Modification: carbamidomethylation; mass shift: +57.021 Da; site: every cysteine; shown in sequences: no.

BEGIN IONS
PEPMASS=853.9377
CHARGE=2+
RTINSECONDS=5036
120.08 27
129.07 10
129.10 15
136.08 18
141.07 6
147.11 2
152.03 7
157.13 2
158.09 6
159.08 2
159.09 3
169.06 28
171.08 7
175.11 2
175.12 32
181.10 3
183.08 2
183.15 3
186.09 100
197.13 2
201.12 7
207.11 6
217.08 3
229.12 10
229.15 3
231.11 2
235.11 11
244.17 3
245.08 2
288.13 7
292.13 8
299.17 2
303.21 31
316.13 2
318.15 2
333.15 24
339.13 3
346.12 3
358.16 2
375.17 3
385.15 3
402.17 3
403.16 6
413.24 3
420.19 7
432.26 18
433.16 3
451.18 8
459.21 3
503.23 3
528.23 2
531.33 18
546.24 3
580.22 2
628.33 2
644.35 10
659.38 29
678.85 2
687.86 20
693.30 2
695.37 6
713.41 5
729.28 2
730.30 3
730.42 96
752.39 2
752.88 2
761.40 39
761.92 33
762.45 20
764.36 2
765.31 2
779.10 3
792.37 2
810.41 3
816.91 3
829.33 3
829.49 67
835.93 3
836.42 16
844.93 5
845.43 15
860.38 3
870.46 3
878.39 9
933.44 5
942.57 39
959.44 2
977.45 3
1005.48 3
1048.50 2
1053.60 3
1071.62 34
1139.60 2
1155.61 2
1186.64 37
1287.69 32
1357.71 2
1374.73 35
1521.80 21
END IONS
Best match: GQFSTDELVAQVEKR (confidence 99%)
Modifications: none | Elemental formula: C73H119N21O26 | Monoisotopic mass: 1705.8635 Da | Matched intensity: 78% | Source protein: Clathrin heavy chain (NEMVEDRAFT_v1g163153, A7RVC0) | Precursor neutral mass: 1705.861 Da | Order taken from the database: G1-Q2
Assignments:
y1+: 175.12
y2+: 303.21
y3+: 432.26
y4+: 531.33
y5+: 659.38
y6+: 730.42
y7+: 829.49
y8+: 942.57
y9+: 1071.62
y10+: 1186.64
y11+: 1287.69
y11++: 644.35
y12+: 1374.73
y12++: 687.86
y13+: 1521.80
y13++: 761.40
b2+: 186.09
b3+: 333.15
b4+: 420.19
b7+: 765.31
b8+: 878.39
b9+: 977.45
b10+: 1048.50
y9-H2O+: 1053.60
y12-NH3+: 1357.71
y13-H2O++: 752.39
y13-NH3++: 752.88
y14-NH3++: 816.91
b2-NH3+: 169.06
b3-NH3+: 316.13
b4-H2O+: 402.17
b4-NH3+: 403.16
b5-H2O+: 503.23
b8-H2O+: 860.38
b9-H2O+: 959.44
a2+: 158.09
prec-H2O++: 844.93
prec-NH3++: 845.43
VE-CO internal: 201.12
FS-CO internal: 207.11
TD internal: 217.08
VE internal: 229.12
FS internal: 235.11
DE internal: 245.08
VAQ internal: 299.17
TDE internal: 346.12
DEL internal: 358.16
ELVA internal: 413.24
FSTD internal: 451.18
TDEL internal: 459.21
F immonium: 120.08

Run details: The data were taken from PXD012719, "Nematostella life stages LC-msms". Species of origin: Nematostella vectensis. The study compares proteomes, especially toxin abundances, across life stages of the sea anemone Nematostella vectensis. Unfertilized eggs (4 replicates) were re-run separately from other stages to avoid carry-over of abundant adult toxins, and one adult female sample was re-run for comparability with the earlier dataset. Eggs dejellied with cysteine; lysis in 8 M urea/ammonium bicarbonate, DTT/iodoacetamide, trypsin digestion, C18 StageTip desalting; nanoUHPLC 180-min gradient on 50 cm PepMap C18, Q Exactive Plus, data-dependent top-15 HCD. Protein cleavage by trypsin. Peptide fragmentation: HCD.